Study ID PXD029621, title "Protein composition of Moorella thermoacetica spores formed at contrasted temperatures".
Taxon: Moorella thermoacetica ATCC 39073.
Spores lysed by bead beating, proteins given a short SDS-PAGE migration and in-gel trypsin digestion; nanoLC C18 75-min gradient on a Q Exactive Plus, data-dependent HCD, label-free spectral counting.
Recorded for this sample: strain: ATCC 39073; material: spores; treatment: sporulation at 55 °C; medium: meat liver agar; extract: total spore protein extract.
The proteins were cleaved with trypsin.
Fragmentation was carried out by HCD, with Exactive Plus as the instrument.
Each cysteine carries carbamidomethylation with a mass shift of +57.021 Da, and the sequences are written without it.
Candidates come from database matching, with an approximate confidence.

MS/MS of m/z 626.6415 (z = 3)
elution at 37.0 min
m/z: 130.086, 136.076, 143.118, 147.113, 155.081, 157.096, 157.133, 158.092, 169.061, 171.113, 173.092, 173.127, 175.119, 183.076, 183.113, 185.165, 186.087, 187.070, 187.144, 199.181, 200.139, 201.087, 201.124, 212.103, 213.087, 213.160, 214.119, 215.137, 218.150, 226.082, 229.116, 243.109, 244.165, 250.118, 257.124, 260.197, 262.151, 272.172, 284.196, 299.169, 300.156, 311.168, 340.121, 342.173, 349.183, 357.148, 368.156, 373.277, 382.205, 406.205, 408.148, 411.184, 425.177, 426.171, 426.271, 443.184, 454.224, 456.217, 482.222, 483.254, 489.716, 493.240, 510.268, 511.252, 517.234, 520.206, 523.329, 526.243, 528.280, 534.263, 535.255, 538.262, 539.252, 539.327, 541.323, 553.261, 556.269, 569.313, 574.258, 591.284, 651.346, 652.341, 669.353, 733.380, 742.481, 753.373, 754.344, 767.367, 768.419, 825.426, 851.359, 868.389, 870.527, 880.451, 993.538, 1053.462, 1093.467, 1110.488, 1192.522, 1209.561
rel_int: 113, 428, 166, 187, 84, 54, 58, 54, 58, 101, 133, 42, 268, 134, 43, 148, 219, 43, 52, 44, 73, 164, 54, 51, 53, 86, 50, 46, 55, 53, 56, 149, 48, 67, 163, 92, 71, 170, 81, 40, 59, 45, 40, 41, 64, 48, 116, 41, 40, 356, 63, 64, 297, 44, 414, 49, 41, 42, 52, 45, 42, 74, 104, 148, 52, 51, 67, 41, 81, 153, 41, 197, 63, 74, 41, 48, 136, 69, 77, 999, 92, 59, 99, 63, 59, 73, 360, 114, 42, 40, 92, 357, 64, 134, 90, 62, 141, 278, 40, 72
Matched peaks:
y1	175.119
y2	262.151
y3	349.183
y4	406.205
y5	534.263
y6	591.284
y7	754.344
y8	868.389
y10	1053.462
y11	1110.488
y12	1209.561
b2	201.087
b5	443.184
b6	556.269
b7	669.353
b8	768.419
y1-NH3	158.092
y5-NH3	517.234
y6-NH3	574.258
y8-NH3	851.359
y9-H2O++	489.716
y11-NH3	1093.467
y12-NH3	1192.522
b2-H2O	183.076
b4-H2O	368.156
b5-H2O	425.177
b6-H2O	538.262
b6-NH3	539.252
b7-H2O	651.346
a2	173.092
a6	528.280
int. GI-CO	143.118
int. VG	157.096
int. GI	171.113
int. IV-CO	185.165
int. GQ	186.087
int. IV	213.160
int. VGG	214.119
int. QN	243.109
int. AGQ	257.124
int. GII	284.196
int. QGI	299.169
int. GGQN	357.148
immonium Y	136.076
First choice: EAGQGIIVGGQNYGQGSSR [99%]
Modifications: none
Chemical formula: C77H124N26O29
Calculated monoisotopic mass: 1876.9028 Da
Share of listed intensity explained: 63%
Cleavages seen: 14 of 18
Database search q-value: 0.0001
Precursor neutral mass: 1876.903 Da